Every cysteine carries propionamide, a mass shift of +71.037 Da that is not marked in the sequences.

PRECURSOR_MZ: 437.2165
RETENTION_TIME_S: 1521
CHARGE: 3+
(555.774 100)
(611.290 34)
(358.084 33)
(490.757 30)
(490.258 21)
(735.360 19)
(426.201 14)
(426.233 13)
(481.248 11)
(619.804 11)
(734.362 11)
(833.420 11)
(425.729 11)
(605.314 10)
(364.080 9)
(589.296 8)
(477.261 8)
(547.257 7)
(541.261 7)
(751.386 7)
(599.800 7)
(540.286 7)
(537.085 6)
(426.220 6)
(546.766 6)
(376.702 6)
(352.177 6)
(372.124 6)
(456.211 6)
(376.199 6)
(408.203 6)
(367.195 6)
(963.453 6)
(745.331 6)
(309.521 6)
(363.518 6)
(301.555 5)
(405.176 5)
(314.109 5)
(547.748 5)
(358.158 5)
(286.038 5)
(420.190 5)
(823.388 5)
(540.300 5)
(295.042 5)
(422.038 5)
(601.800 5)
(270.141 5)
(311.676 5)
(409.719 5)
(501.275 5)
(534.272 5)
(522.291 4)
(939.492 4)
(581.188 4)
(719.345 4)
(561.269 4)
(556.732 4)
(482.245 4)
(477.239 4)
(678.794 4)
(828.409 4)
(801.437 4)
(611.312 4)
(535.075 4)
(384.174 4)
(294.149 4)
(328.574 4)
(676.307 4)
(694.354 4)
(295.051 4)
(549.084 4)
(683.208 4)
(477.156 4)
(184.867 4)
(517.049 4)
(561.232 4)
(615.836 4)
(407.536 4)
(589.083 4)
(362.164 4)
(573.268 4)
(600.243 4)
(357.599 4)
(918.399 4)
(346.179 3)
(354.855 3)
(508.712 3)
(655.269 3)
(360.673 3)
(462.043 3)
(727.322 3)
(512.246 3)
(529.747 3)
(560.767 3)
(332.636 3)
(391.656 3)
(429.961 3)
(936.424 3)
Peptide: AQMEVEQYRR (confidence 0.99)
Molecular formula: C54H88N18O18S
Theoretical neutral mass: 1308.6245 Da
Mass error: +2.4 ppm
Matched intensity: 36%
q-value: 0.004
Species: Homo sapiens
Measured neutral mass: 1308.628 Da
Peptide ends: one end was not made by the enzyme
Interpreted peaks:
  311.676 y4^2
  367.195 y5-H2O^2
  376.199 y5^2
  425.729 y6^2
  477.261 y3-NH3
  481.248 y7-H2O^2
  490.258 y7^2
  546.766 y8-H2O^2
  547.257 y8-NH3^2
  555.774 y8^2
  605.314 y4-NH3
  611.290 y9-NH3^2
  619.804 y9^2
  734.362 y5-NH3
  751.386 y5
  833.420 y6-NH3

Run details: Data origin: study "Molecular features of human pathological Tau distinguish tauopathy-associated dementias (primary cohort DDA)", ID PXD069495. The sample is from Homo sapiens. Recorded for this sample: material: cerebral cortex; clinical group: Alzheimer disease; extract: sarkosyl-insoluble fraction. Proteolytic enzyme: trypsin. Instrument of acquisition: timsTOF Pro.